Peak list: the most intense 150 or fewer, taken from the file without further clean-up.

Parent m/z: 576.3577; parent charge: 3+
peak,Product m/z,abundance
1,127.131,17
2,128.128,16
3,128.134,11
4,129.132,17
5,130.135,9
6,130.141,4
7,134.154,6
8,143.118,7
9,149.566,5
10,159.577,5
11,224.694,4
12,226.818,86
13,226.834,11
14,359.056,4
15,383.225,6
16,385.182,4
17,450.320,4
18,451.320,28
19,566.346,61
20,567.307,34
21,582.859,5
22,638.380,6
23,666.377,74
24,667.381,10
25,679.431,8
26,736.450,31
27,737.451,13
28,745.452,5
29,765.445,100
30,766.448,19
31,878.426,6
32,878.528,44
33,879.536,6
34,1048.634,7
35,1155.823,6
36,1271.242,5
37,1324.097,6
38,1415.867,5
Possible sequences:
1) (+304.21)-FDVVLLGIDK(+304.21) (prob. 99%)
Modified residues: a TMTpro tag on the N-terminus and a TMTpro tag on K10 | Elemental formula: C69[13C]14H137N13[15N]4O21 | Calculated monoisotopic mass: 1726.0526 Da | Error: -0.8 ppm | Intensity explained: 75% | Bond coverage: 8 of 9 | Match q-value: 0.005 | Measured neutral mass: 1726.051 Da | Order taken from the database: F1-D2
What each peak is: tag reporter (127.131) | tag reporter (128.128) | tag reporter (128.134) | tag reporter (129.132) | tag reporter (130.135) | tag reporter (130.141) | tag reporter (134.154) | y1 (451.320) | y2 (566.346) | b2 (567.307) | a3 (638.380) | b3 (666.377) | b3 M+1 (667.381) | y3 (679.431) | y4 (736.450) | a4 (737.451) | b4 (765.445) | b4 M+1 (766.448) | b5 (878.528) | b5 M+1 (879.536) | b7 (1048.634)

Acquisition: The digesting enzyme was trypsin. Source instrument: Orbitrap Fusion Lumos.